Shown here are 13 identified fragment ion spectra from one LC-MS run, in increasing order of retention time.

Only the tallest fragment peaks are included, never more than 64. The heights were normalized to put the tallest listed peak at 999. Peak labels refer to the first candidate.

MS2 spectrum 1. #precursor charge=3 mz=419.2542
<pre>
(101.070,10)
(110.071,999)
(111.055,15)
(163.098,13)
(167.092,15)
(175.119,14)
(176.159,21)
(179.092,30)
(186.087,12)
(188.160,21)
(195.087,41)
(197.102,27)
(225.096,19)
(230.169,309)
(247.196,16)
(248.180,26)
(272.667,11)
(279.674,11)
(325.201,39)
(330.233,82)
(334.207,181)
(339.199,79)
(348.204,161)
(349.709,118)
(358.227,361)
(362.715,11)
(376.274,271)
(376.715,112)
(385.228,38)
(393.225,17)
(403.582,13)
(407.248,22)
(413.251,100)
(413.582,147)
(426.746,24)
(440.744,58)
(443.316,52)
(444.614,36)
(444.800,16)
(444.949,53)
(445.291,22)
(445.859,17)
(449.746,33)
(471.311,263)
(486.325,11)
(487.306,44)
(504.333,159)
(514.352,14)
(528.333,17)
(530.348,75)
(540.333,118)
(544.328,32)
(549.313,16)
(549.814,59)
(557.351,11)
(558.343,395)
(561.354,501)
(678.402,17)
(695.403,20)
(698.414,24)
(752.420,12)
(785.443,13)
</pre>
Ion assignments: 110.071 [immonium H] | 561.354 [y3] | 558.343 [b3] | 358.227 [b1] | 230.169 [tag ion] | 376.274 [y1] | 471.311 [b2] | 348.204 [b4^2+] | 504.333 [y2] | 413.582 [precursor-17^3+] | 540.333 [b3-18] | 349.709 [y4^2+] | 376.715 [b5^2+] | 413.251 [precursor-18^3+] | 330.233 [a1] | 339.199 [b4-18^2+] | 530.348 [a3] | 440.744 [b6^2+] | 443.316 [a2] | 487.306 [y2-17] | 195.087 [internal HG] | 544.328 [y3-17] | 197.102 [internal SH-28] | 698.414 [y4] | 695.403 [b4] | 225.096 [internal SH] | 393.225 [y5^2+] | 167.092 [internal HG-28] | 785.443 [y5] | 752.420 [b5] | 186.087 [internal GQ] | 486.325 [y2-18] | 272.667 [y3-17^2+] | 101.070 [immonium Q]
What it could be:
* (tmt)-QLSHGQK(tmt) (strong)

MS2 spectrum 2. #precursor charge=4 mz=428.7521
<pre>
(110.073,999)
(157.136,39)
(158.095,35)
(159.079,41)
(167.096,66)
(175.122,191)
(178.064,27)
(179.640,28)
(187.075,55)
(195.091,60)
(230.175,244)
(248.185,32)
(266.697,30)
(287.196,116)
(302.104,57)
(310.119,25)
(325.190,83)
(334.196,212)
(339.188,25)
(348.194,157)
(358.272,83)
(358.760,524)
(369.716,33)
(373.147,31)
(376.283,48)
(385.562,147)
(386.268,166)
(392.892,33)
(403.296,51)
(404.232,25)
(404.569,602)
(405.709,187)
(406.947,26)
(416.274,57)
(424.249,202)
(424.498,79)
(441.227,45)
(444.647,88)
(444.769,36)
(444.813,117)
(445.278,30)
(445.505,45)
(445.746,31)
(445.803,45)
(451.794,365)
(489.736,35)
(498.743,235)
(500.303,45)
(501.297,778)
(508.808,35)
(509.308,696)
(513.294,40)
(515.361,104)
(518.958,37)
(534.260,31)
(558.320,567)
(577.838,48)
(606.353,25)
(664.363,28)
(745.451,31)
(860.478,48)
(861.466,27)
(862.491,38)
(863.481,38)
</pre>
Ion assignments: 110.073 [immonium H] | 501.297 [b3] | 509.308 [y7^2+] | 404.569 [y9^3+] | 558.320 [b4] | 358.760 [y4^2+] | 451.794 [y6^2+] | 230.175 [tag ion] | 498.743 [b8^2+] | 424.249 [precursor-18^4+] | 175.122 [y1] | 405.709 [b6^2+] | 386.268 [b2] | 348.194 [b5^2+] | 385.562 [y8^3+] | 287.196 [b1] | 515.361 [y2-17] | 358.272 [a2] | 424.498 [precursor-17^4+] | 167.096 [internal GH-28] | 195.091 [internal GH] | 416.274 [y5^2+] | 302.104 [internal DAD] | 187.075 [internal DA] | 577.838 [y8^2+] | 500.303 [y7-18^2+] | 441.227 [b7^2+] | 159.079 [internal DA-28] | 513.294 [b11^3+] | 158.095 [y1-17] | 489.736 [b8-18^2+] | 534.260 [b9^2+] | 266.697 [y2^2+] | 606.353 [y9^2+] | 310.119 [internal DGH] | 339.188 [b5-18^2+]
What it could be:
* (tmt)-GVDGHDADAIK(tmt)R (strong)

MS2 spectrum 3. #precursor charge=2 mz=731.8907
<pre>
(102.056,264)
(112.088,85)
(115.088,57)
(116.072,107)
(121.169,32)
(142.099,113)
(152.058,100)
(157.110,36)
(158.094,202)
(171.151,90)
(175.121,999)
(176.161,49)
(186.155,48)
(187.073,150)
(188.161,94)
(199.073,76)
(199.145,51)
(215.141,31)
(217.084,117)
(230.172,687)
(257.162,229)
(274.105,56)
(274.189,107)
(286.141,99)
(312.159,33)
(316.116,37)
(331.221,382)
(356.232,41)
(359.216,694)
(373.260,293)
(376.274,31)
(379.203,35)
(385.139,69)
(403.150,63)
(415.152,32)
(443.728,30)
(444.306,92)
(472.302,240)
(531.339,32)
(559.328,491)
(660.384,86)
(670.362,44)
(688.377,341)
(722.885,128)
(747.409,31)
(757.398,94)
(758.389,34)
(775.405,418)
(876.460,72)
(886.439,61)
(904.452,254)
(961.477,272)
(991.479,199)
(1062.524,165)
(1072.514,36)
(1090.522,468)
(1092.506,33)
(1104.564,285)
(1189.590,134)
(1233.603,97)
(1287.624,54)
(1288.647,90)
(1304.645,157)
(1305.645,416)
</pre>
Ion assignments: 175.121 [y1] | 359.216 [b1] | 230.172 [tag ion] | 559.328 [b3] | 1090.522 [b8] | 775.405 [b5] | 331.221 [a1] | 688.377 [b4] | 373.260 [y3] | 1104.564 [y10] | 961.477 [b7] | 102.056 [immonium E] | 904.452 [b6] | 472.302 [b2] | 257.162 [y2-17] | 158.094 [y1-17] | 991.479 [y9] | 1062.524 [a8] | 187.073 [internal EG] | 1189.590 [b9] | 722.885 [precursor-18^2+] | 217.084 [internal SE] | 274.189 [y2] | 286.141 [internal GEV] | 757.398 [b5-18] | 444.306 [a2] | 171.151 [internal VV-28] | 1288.647 [b10] | 660.384 [a4] | 112.088 [immonium R-17] | 199.073 [internal SE-18] | 876.460 [a6] | 403.150 [internal ESEG] | 886.439 [b6-18] | 274.105 [internal SEG] | 199.145 [internal VV] | 670.362 [b4-18] | 356.232 [y3-17] | 316.116 [internal EGE] | 1072.514 [b8-18] | 157.110 [y1-18] | 379.203 [y7-18^2+] | 531.339 [a3]
What it could be:
* (tmt)-ELSESEGEVVR (very strong)

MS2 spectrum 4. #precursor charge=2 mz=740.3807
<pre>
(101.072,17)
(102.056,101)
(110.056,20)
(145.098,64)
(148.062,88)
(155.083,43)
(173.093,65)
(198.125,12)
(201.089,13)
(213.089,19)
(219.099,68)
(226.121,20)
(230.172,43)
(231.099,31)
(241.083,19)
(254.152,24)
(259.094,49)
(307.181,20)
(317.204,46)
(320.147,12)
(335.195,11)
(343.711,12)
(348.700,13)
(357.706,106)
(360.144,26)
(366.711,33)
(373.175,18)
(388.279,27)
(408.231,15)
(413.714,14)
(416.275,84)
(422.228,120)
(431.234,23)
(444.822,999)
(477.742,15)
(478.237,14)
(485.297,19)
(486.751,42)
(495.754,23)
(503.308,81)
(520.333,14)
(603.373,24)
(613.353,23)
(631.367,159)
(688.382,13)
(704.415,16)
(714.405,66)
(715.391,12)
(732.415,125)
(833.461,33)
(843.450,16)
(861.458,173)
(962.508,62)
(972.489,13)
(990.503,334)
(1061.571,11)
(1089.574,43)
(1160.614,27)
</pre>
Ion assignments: 990.503 [b7] | 861.458 [b6] | 631.367 [b4] | 732.415 [b5] | 102.056 [immonium E] | 148.062 [y1] | 416.275 [b2] | 503.308 [b3] | 219.099 [y2] | 714.405 [b5-18] | 962.508 [a7] | 317.204 [b1] | 230.172 [tag ion] | 1089.574 [b8] | 833.461 [a6] | 1160.614 [b9] | 388.279 [a2] | 360.144 [internal TEE] | 603.373 [a4] | 613.353 [b4-18] | 485.297 [b3-18] | 373.175 [y4-18] | 101.072 [immonium Q] | 843.450 [b6-18] | 704.415 [a5] | 972.489 [b7-18] | 201.089 [y2-18] | 320.147 [y3] | 715.391 [b5-17] | 1061.571 [a8]
What it could be:
* (tmt)-SVSQTEEVATAE (very strong)

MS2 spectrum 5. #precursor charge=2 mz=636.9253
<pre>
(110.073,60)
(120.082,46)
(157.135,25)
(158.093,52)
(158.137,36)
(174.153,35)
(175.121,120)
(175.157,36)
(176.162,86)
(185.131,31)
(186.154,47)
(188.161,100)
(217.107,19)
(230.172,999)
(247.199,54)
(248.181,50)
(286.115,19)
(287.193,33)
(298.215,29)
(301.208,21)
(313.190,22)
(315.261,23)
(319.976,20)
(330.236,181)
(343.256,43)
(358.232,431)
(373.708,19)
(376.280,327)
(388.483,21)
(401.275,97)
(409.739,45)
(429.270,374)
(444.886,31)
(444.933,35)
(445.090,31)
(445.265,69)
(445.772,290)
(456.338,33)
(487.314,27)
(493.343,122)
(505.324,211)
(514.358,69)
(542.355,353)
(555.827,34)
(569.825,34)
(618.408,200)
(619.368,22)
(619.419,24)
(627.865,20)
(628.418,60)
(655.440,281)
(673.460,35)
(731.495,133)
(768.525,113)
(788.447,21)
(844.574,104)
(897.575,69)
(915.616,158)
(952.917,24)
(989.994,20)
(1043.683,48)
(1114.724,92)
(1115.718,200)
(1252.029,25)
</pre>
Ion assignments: 230.172 [tag ion] | 358.232 [b1] | 429.270 [b2] | 542.355 [b3] | 376.280 [y1] | 655.440 [b4] | 505.324 [y2] | 618.408 [y3] | 330.236 [a1] | 915.616 [y6] | 731.495 [y4] | 768.525 [b5] | 844.574 [y5] | 401.275 [a2] | 897.575 [b6] | 514.358 [a3] | 185.131 [internal AL] | 298.215 [internal ALL] | 487.314 [y2-18] | 157.135 [internal AL-28]
What it could be:
* (tmt)-QALLIEK(tmt) (very strong)

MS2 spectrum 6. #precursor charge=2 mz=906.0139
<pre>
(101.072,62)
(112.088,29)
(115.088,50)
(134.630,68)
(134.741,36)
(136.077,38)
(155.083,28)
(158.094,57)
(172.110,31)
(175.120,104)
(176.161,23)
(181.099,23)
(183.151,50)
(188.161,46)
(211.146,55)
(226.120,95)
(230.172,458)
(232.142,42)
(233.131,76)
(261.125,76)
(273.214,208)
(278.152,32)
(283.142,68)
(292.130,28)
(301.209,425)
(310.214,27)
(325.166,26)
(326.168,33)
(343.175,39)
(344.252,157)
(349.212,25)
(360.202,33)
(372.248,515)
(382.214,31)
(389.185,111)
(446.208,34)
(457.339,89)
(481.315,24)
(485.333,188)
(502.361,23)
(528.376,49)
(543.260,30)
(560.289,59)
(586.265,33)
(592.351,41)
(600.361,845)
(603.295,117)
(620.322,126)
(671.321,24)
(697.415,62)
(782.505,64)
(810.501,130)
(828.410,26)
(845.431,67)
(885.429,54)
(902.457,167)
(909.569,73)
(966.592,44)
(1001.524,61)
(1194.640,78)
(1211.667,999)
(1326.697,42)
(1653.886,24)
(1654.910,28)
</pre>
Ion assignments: 1211.667 [y11] | 600.361 [b4] | 372.248 [b2] | 230.172 [tag ion] | 301.209 [b1] | 273.214 [a1] | 485.333 [b3] | 902.457 [y8] | 344.252 [a2] | 810.501 [b6] | 620.322 [y5] | 603.295 [y5-17] | 389.185 [internal QPY] | 175.120 [y1] | 226.120 [internal PQ] | 457.339 [a3] | 1194.640 [y11-17] | 233.131 [internal PY-28] | 261.125 [internal PY] | 909.569 [b7] | 283.142 [internal GPQ] | 845.431 [y7] | 782.505 [a6] | 697.415 [b5] | 101.072 [immonium Q] | 1001.524 [y9] | 158.094 [y1-17] | 211.146 [internal PL] | 885.429 [y8-17] | 183.151 [internal PL-28] | 966.592 [b8] | 1326.697 [y12] | 232.142 [y2] | 592.351 [internal PLVGPQ] | 343.175 [y3-17] | 136.077 [immonium Y] | 446.208 [internal PYQG] | 360.202 [y3] | 382.214 [internal VGPQ] | 112.088 [immonium R-17] | 292.130 [internal YQ] | 155.083 [internal GP] | 310.214 [internal PLV] | 828.410 [y7-17] | 671.321 [internal PQPYQG]
What it could be:
* (tmt)-AAIDPLVGPQPYQGR (very strong)

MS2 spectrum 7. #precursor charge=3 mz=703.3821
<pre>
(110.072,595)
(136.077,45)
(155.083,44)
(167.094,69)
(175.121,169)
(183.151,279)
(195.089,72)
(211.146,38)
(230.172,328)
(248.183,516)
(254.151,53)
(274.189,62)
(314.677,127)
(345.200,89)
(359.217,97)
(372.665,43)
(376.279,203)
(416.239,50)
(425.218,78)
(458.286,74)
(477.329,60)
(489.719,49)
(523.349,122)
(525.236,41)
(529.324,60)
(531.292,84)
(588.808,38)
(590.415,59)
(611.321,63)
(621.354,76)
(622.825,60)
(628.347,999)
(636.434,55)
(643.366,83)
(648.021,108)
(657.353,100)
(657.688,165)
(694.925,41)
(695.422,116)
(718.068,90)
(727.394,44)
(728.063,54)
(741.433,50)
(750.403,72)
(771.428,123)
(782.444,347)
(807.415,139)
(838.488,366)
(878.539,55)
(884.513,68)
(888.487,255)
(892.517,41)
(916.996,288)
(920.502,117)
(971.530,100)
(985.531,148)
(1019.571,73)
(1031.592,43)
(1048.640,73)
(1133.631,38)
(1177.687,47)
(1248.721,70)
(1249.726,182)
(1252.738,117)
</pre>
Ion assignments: 110.072 [immonium H] | 230.172 [tag ion] | 376.279 [y1] | 477.329 [y2] | 590.415 [y3] | 489.719 [b6^2+] | 136.077 [immonium Y] | 372.665 [b4^2+] | 525.236 [b7^2+]
What it could be:
* (tmt)-HDDM(ox)YAAINELITK(tmt) (strong)

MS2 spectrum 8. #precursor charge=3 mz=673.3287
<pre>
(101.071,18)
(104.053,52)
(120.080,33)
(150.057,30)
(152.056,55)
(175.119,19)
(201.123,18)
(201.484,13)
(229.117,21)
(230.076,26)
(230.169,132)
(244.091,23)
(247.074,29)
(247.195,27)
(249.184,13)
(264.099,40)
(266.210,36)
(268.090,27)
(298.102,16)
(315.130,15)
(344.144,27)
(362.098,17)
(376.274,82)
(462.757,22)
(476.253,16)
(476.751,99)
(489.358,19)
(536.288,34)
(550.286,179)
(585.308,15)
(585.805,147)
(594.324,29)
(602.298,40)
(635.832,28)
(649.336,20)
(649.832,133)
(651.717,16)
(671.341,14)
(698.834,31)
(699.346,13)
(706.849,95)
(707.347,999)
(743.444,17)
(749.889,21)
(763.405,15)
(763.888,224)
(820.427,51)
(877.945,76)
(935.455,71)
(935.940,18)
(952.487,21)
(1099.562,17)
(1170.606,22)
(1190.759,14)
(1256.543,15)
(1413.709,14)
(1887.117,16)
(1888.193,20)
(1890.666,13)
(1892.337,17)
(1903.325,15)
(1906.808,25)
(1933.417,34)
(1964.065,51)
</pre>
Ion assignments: 707.347 [b8^2+] | 763.888 [b9^2+] | 550.286 [b5^2+] | 585.805 [b6^2+] | 649.832 [b7^2+] | 230.169 [tag ion] | 476.751 [b4^2+] | 877.945 [b11^2+] | 104.053 [immonium M] | 820.427 [b10^2+] | 264.099 [y2] | 120.080 [immonium F] | 698.834 [b8-17^2+] | 150.057 [y1] | 247.074 [y2-17] | 230.076 [internal DN] | 244.091 [internal QD] | 1170.606 [b6] | 229.117 [internal DI] | 952.487 [b4] | 101.071 [immonium Q] | 201.123 [internal DI-28] | 362.098 [y3-17] | 1099.562 [b5] | 315.130 [internal AQD]
What it could be:
* [+229.1629]-K[+229.1629]C[+45.9877]SEFAQDIIDNM (strong)

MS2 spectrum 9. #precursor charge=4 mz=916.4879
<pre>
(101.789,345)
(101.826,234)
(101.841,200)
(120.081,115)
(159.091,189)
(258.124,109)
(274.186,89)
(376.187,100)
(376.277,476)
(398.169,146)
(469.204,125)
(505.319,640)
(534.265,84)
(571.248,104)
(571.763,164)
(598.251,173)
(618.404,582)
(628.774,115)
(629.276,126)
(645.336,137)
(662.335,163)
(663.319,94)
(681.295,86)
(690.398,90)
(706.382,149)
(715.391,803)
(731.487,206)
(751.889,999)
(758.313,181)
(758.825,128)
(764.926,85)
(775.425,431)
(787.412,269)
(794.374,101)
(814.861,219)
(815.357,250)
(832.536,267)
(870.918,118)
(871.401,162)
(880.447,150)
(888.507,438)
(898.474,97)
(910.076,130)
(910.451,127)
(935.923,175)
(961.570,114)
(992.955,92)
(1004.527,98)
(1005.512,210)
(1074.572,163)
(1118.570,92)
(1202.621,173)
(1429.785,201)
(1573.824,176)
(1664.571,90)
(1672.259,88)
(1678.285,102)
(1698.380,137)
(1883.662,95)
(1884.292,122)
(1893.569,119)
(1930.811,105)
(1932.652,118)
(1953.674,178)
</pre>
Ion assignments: 715.391 [y11^2+] | 505.319 [y2] | 618.404 [y3] | 376.277 [y1] | 888.507 [b6] | 775.425 [b5] | 832.536 [y5] | 731.487 [y4] | 1429.785 [y11] | 159.091 [immonium W] | 1573.824 [b13] | 598.251 [internal PGENAE] | 1202.621 [b9] | 1074.572 [b8] | 662.335 [b4] | 706.382 [y11-18^2+] | 398.169 [internal PGEN] | 469.204 [internal PGENA] | 120.081 [immonium F] | 961.570 [y6] | 258.124 [internal AW] | 376.187 [internal IDF] | 764.926 [y12^2+]
What it could be:
* (tmt)-TAEMILGEQSNVAWIDFVPGENAETLIEK(tmt) (very strong)

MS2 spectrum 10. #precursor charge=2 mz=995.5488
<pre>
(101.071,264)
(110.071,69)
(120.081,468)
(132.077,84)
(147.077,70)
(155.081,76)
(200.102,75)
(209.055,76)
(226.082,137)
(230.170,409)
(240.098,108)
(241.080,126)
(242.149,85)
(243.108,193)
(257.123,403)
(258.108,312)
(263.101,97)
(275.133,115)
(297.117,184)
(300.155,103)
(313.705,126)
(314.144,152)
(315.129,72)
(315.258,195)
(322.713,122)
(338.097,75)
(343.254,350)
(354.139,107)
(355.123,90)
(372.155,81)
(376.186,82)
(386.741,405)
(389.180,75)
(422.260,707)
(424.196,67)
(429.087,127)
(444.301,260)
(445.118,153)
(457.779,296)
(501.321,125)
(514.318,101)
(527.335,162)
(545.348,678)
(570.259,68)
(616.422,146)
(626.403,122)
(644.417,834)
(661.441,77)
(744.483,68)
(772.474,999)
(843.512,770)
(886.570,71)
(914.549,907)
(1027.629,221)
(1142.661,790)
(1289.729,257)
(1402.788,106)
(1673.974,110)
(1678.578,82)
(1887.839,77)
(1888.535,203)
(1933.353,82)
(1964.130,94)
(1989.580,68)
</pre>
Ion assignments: 772.474 [b5] | 914.549 [b7] | 644.417 [b4] | 1142.661 [b9] | 843.512 [b6] | 545.348 [b3] | 120.081 [immonium F] | 230.170 [tag ion] | 257.123 [y2-18] | 343.254 [b1] | 258.108 [y2-17] | 101.071 [immonium Q] | 444.301 [b2] | 1289.729 [b10] | 1027.629 [b8] | 315.258 [a1] | 243.108 [internal NQ] | 527.335 [b3-18] | 314.144 [internal QAN] | 616.422 [a4] | 626.403 [b4-18] | 275.133 [y2] | 300.155 [internal AID] | 263.101 [internal DF] | 242.149 [internal IQ] | 376.186 [internal IDF] | 372.155 [y3-17] | 200.102 [internal QA] | 389.180 [y3] | 147.077 [y1] | 744.483 [a5]
What it could be:
* (tmt)-ITTVQAAIDFIQANQQ (very strong)

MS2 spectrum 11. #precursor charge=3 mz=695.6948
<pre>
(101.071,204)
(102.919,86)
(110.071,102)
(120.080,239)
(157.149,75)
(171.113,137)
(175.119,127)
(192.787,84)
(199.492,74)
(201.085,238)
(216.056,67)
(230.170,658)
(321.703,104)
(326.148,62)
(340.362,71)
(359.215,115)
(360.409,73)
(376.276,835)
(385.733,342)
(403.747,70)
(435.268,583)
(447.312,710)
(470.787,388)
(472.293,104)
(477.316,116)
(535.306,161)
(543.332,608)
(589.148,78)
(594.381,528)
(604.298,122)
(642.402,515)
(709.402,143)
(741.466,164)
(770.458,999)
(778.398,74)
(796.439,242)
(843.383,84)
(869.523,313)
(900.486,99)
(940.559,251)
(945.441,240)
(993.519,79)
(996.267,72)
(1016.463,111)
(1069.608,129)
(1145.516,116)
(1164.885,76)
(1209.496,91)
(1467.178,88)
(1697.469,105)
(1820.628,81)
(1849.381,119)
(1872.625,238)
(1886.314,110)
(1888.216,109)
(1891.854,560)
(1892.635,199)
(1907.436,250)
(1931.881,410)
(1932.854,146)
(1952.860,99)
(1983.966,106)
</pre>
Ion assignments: 770.458 [b5] | 376.276 [y1] | 447.312 [y2] | 230.170 [tag ion] | 543.332 [b3] | 594.381 [y3] | 642.402 [b4] | 869.523 [b6] | 940.559 [b7] | 796.439 [y5] | 945.441 [y6] | 120.080 [immonium F] | 201.085 [internal AE] | 101.071 [immonium Q] | 709.402 [y4] | 171.113 [internal AV] | 1069.608 [b8] | 1145.516 [y8] | 359.215 [b1] | 1016.463 [y7] | 472.293 [b2]
What it could be:
* [+229.1629]-ELAVQVAEAC[+45.9877]SDFAK[+229.1629] (strong)

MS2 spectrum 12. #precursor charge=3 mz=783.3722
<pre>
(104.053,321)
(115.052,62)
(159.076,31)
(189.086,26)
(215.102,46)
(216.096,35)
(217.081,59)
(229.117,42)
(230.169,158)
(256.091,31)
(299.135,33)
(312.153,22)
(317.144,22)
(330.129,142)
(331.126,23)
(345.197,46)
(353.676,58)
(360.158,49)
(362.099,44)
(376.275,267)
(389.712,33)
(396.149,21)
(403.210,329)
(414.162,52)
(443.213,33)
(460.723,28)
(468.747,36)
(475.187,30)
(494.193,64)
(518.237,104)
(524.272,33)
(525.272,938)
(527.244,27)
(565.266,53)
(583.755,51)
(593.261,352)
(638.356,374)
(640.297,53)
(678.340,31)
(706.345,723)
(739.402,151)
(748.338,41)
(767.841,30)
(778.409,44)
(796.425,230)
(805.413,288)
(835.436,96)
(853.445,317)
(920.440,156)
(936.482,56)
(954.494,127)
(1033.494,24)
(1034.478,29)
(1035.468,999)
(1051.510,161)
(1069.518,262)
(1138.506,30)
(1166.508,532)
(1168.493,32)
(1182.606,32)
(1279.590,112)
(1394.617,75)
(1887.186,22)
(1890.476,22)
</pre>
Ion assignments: 1035.468 [b7] | 525.272 [y2] | 706.345 [b4] | 1166.508 [b8] | 638.356 [y3] | 593.261 [b3] | 104.053 [immonium M] | 853.445 [y6] | 805.413 [b5] | 376.275 [y1] | 1069.518 [y8] | 796.425 [y5] | 1051.510 [y8-18] | 230.169 [tag ion] | 920.440 [b6] | 739.402 [y4] | 330.129 [internal VDD] | 954.494 [y7] | 1279.590 [b9] | 835.436 [y6-18] | 1394.617 [b10] | 494.193 [b2] | 217.081 [internal DT] | 936.482 [y7-18] | 565.266 [a3] | 360.158 [internal DMI] | 345.197 [b1] | 215.102 [internal VD] | 778.409 [y5-18] | 362.099 [internal DDM] | 229.117 [internal ID] | 468.747 [y7-18^2+] | 216.096 [internal TGG] | 443.213 [internal LVDD] | 389.712 [y5-18^2+] | 1182.606 [y9] | 159.076 [internal TG] | 475.187 [internal DDMI] | 1138.506 [a8] | 189.086 [internal DT-28] | 331.126 [internal DTGG] | 317.144 [internal TGGT]
What it could be:
* [+229.1629]-DC[+45.9877]VLVDDMIDTGGTLC[+45.9877]K[+229.1629] (strong)

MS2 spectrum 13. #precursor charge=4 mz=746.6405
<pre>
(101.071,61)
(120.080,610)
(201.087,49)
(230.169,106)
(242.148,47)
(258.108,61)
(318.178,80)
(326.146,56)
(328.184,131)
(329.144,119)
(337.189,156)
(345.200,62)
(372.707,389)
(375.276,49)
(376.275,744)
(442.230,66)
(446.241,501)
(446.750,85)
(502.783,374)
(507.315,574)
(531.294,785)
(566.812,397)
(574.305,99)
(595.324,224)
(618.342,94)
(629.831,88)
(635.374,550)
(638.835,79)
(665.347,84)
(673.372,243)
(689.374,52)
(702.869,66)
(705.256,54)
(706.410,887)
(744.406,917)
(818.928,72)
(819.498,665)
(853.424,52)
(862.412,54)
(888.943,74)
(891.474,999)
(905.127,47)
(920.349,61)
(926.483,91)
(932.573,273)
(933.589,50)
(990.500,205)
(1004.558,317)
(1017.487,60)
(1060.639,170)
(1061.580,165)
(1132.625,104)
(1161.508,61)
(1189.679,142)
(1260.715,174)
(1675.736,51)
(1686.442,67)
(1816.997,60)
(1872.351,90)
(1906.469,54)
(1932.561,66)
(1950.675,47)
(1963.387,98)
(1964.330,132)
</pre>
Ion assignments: 891.474 [b6] | 744.406 [b5] | 706.410 [y4] | 376.275 [y1] | 819.498 [y5] | 120.080 [immonium F] | 507.315 [y2] | 635.374 [y3] | 1004.558 [b7] | 932.573 [y6] | 673.372 [b4] | 990.500 [y18^2+] | 1260.715 [y9] | 1060.639 [y7] | 1061.580 [b8] | 1189.679 [y8] | 329.144 [internal AEQ] | 230.169 [tag ion] | 1132.625 [b9] | 574.305 [b3] | 618.342 [y3-17] | 888.943 [y15-18^2+] | 818.928 [y13^2+] | 442.230 [internal IAEQ] | 345.200 [b1] | 258.108 [internal EQ] | 101.071 [immonium Q] | 201.087 [internal AE] | 242.148 [internal QI]
What it could be:
* [+229.1629]-DQTVAFLGAGSAGC[+45.9877]GIAEQIIAQMK[+229.1629] (strong)

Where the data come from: A single TMT-labelled proteomics run of an Erwinia sample, apparently testing acquisition settings (Top10 HCD, isolation width 2, stepped collision energy 45, 60 min gradient). Digestion: trypsin. Ion dissociation was performed by HCD.